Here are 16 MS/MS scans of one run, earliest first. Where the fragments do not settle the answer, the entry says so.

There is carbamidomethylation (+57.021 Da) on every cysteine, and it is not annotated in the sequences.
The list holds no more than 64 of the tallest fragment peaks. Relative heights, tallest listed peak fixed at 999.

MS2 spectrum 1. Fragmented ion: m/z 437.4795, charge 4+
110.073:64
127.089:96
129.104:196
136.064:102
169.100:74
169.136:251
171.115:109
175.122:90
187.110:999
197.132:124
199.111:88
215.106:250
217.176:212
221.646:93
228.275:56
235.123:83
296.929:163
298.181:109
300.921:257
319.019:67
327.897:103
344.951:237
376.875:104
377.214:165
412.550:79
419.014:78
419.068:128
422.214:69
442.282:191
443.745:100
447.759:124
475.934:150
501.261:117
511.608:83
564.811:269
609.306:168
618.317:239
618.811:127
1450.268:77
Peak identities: -
Best hit: no peptide assigned

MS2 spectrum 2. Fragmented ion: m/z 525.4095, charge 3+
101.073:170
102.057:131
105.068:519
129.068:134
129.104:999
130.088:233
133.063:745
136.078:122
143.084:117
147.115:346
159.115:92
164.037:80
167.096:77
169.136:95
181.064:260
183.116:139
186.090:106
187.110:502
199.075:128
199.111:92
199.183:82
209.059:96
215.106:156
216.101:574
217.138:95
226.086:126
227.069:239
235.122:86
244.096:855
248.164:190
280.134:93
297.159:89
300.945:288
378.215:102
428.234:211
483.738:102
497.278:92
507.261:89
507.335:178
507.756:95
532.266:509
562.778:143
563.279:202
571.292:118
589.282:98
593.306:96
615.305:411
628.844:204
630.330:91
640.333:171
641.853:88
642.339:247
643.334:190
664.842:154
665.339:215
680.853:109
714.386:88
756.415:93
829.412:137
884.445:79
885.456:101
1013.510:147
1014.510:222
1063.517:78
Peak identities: -
Best hit: unassigned

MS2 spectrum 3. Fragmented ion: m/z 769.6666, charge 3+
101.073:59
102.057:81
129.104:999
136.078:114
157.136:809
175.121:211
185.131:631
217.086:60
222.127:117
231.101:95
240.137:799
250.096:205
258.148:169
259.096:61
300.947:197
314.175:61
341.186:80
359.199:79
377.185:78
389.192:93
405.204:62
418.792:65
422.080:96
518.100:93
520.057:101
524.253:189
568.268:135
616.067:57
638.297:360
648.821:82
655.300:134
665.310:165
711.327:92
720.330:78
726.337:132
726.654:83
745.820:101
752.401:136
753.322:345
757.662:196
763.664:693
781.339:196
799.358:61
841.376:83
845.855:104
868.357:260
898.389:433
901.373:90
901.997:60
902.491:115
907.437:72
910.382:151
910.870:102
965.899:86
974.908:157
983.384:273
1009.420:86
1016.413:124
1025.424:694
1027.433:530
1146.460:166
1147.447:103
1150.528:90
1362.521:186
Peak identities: -
Best hit: no reliable match

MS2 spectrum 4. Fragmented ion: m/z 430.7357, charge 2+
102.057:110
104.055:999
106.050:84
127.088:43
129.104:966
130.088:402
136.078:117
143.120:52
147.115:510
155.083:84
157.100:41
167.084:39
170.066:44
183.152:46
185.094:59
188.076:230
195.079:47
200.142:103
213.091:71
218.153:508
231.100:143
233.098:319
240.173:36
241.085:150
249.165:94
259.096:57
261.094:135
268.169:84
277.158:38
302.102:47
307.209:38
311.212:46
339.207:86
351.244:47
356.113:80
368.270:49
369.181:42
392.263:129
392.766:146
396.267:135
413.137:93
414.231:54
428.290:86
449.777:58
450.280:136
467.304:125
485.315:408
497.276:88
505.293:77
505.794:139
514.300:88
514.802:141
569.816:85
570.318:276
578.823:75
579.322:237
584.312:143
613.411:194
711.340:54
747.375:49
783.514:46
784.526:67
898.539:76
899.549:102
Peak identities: -
Best hit: none found

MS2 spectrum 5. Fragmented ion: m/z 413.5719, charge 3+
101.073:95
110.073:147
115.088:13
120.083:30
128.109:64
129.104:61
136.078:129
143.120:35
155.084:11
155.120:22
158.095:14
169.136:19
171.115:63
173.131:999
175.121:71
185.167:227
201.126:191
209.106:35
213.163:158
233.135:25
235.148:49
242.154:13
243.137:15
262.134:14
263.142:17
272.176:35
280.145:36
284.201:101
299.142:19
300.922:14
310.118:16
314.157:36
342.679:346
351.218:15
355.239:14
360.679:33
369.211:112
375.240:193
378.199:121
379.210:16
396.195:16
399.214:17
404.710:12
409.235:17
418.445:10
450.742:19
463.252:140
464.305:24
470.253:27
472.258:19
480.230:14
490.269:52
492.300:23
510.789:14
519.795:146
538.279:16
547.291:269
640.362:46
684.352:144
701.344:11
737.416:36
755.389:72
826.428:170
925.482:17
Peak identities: -
Best hit: unidentified

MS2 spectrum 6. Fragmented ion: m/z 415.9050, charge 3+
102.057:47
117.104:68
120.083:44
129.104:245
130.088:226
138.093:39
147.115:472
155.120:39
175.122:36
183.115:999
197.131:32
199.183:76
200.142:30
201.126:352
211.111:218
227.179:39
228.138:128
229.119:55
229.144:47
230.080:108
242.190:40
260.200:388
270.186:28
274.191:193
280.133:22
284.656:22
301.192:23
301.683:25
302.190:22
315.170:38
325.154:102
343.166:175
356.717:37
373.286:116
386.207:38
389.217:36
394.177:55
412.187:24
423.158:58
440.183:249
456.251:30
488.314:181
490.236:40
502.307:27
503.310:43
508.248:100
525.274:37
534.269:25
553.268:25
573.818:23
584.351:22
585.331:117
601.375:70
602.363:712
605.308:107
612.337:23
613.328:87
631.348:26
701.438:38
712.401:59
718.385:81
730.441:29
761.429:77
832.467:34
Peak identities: y1 = 147.115, y2 = 260.200, y6 = 761.429, y7 = 832.467, y10++ = 573.818, y1-NH3 = 130.088, y2-H2O = 242.190, a2 = 129.104, internal GEK = 315.170, internal GEKA = 386.207, immonium E = 102.057, immonium F = 120.083
Best hit: VGEKAPEFQLK
Conf.: more likely than not, 80%
Probable second peptide in the scan: EVNDILK, charge 2, m/z 415.74; its peaks: b3 = 343.166, y3 = 373.286, y4 = 488.314, y5 = 602.363

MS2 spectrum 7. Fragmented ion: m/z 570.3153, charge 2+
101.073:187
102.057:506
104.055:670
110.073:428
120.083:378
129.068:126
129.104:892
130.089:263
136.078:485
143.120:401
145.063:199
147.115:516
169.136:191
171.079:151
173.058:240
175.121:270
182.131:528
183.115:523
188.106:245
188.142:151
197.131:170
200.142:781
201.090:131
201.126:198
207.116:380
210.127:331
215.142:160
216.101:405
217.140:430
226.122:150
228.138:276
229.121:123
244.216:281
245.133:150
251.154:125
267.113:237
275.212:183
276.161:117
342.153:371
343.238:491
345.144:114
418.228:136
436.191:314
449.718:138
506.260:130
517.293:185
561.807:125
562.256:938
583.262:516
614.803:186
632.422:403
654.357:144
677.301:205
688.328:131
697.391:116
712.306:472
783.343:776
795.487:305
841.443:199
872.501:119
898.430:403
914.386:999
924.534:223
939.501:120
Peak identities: -
Best hit: unidentified

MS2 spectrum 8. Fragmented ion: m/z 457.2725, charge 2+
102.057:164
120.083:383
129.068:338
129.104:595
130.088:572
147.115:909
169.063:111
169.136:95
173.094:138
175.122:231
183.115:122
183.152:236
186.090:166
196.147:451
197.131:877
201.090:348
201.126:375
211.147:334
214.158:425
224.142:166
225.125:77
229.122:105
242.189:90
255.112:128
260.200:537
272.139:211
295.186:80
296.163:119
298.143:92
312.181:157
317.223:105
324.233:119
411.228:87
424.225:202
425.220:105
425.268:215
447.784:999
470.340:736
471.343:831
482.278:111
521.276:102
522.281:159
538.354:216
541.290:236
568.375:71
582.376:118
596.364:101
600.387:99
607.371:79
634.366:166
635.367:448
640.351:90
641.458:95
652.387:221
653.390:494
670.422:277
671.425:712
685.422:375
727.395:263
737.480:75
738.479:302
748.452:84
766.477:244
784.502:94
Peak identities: y1 = 175.122, y2 = 312.181, y3 = 425.268, y4 = 538.354, y5 = 685.422, b2 = 229.122, a1 = 102.057, a2 = 201.126, immonium F = 120.083
Best hit: EVFLIHR
Conf.: more likely than not, 80%

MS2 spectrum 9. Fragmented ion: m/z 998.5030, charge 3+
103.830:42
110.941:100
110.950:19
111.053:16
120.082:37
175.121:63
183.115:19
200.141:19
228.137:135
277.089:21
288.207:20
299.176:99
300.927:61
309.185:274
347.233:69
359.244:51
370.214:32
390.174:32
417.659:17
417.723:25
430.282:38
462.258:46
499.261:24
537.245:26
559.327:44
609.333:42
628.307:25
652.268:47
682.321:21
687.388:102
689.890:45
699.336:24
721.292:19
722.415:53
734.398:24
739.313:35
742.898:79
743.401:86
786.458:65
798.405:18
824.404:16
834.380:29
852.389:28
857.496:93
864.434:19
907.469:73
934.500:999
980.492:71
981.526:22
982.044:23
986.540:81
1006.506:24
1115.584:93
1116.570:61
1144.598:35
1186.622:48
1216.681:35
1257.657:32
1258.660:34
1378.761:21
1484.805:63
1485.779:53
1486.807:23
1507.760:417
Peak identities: -
Best hit: no reliable match

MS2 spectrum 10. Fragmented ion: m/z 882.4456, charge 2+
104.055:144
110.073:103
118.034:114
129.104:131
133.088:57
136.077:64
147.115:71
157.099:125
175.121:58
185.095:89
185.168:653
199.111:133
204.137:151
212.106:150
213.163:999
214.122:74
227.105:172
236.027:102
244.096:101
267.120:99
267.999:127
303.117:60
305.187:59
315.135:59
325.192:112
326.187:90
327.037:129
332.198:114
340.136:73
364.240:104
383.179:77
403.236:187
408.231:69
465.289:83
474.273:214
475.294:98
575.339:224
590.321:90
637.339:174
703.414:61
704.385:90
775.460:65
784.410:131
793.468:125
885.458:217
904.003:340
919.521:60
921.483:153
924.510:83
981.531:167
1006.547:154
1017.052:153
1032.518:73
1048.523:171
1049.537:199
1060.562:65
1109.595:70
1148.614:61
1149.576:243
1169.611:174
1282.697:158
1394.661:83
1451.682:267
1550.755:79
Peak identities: -
Best hit: unassigned

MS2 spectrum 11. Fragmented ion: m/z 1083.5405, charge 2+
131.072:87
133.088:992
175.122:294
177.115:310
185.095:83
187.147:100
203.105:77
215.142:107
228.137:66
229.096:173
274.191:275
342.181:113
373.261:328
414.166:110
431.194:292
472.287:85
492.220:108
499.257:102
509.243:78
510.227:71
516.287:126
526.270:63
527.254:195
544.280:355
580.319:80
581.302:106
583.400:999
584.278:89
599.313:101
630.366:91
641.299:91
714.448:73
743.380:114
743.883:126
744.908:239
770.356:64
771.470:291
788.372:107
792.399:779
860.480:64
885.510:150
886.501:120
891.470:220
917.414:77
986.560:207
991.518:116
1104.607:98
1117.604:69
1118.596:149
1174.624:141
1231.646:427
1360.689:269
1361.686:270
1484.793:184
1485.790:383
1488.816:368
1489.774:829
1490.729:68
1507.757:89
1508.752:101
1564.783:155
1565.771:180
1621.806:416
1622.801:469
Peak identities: -
Best hit: none found

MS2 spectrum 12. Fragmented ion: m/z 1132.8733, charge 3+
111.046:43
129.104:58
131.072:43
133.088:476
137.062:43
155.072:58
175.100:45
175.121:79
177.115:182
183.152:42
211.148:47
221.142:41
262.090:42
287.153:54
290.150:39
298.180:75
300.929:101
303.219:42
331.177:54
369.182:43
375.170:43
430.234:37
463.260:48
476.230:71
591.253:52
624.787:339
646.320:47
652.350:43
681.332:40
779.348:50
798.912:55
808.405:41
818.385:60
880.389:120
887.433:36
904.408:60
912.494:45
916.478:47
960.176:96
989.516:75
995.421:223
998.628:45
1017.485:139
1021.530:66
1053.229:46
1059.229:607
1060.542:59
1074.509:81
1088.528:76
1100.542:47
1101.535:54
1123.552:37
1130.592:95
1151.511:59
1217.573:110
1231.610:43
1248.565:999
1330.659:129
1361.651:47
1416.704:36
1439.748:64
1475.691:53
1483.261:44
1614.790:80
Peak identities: -
Best hit: none found

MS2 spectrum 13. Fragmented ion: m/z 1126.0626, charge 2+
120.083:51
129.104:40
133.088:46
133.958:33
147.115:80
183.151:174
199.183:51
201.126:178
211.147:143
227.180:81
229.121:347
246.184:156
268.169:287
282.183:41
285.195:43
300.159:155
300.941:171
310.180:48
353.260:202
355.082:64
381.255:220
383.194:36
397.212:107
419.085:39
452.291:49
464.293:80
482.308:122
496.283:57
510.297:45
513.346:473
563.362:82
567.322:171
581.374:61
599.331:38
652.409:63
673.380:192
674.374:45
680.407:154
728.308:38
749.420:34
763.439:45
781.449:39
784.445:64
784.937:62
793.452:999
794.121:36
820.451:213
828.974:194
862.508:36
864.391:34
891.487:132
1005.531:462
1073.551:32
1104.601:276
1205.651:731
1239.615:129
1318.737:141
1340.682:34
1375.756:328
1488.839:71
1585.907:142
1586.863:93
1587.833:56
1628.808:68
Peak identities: -
Best hit: unassigned

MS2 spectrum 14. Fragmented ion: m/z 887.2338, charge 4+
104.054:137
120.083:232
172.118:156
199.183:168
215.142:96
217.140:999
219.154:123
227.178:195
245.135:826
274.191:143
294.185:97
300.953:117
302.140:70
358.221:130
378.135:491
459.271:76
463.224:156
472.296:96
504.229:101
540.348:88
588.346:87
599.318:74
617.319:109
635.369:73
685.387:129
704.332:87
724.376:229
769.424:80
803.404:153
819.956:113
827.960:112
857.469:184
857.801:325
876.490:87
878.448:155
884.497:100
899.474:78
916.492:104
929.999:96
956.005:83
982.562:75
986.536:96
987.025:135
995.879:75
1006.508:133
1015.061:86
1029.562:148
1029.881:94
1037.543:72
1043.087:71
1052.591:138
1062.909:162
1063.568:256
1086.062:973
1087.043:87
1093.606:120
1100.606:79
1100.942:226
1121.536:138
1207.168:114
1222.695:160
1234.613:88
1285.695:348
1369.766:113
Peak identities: y2 = 294.185, y9 = 1052.591, y11 = 1222.695, y12 = 1369.766, y12++ = 685.387, y15++ = 827.960, y16++ = 884.497, y28+++ = 1029.881, y29+++ = 1063.568, b2 = 245.135, b3 = 358.221, b4 = 459.271, a2 = 217.140, internal TEA = 302.140, immonium M = 104.054, immonium F = 120.083
Best hit: MLITTTEAIP[Oxidation]GKDYEVIGEVFGLTTQSKNVFK
Conf.: highly likely, 90%
Probable second peptide in the scan: ILIAELDGAGADYPLSR, charge 2, m/z 887.49; its peaks: b2 = 227.178, y4 = 472.296, b5 = 540.348, y8 = 878.448, y10 = 1006.508, y11 = 1121.536

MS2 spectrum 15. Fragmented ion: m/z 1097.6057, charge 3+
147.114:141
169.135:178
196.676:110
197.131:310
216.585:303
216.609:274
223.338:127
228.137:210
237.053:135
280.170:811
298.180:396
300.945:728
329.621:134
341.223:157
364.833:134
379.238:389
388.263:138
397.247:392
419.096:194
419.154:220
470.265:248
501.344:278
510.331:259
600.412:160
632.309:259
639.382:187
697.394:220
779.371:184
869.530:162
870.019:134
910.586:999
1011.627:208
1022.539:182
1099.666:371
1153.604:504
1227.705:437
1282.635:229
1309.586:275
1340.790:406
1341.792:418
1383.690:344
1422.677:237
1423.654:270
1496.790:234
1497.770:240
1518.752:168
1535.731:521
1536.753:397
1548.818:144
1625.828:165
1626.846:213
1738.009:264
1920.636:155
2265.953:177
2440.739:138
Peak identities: -
Best hit: no peptide assigned

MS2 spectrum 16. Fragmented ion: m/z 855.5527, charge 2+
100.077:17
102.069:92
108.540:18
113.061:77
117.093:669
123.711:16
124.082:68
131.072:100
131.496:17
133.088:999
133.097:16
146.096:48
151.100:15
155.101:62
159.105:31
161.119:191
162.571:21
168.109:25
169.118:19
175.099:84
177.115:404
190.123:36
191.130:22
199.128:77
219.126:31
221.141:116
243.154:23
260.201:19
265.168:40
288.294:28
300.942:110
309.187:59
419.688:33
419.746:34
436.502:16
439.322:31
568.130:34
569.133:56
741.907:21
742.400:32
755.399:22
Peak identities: -
Best hit: no peptide assigned

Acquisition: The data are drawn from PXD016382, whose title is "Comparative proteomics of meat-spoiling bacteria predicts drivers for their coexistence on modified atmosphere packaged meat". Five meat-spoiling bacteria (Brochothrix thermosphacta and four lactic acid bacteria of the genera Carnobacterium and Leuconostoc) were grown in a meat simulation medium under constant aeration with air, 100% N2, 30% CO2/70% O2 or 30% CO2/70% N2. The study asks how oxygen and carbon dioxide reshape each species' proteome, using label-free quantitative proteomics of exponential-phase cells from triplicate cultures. Sample details: material: bacterial cells; medium: meat simulation medium; time: exponential growth phase. Digestion: trypsin. Fragmentation: HCD; instrument: Q Exactive HF-X.